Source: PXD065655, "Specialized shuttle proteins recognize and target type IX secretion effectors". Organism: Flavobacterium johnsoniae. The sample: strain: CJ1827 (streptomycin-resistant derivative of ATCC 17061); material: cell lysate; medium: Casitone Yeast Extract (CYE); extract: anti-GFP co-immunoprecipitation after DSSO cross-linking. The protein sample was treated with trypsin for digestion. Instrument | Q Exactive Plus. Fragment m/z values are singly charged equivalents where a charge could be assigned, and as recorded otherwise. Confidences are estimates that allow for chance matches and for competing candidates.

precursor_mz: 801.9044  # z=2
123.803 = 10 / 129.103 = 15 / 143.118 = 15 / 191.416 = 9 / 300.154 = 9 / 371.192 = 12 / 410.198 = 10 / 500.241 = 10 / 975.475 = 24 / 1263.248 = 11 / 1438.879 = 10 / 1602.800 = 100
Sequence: [Carbamidomethyl]-LEAEKPIIDEM[Oxidation]NK
Certainty: 0.25
Alternatives: LE[Carbamidomethyl]AEKPIIDEM[Oxidation]NK (prob. 0.15)
Observed mass: 1601.794 Da
Peak identities (top candidate): 129.103 -> y1-H2O, 143.118 -> a1, 300.154 -> b2, 371.192 -> b3, 500.241 -> b4, 975.475 -> y8, 1602.800 -> precursor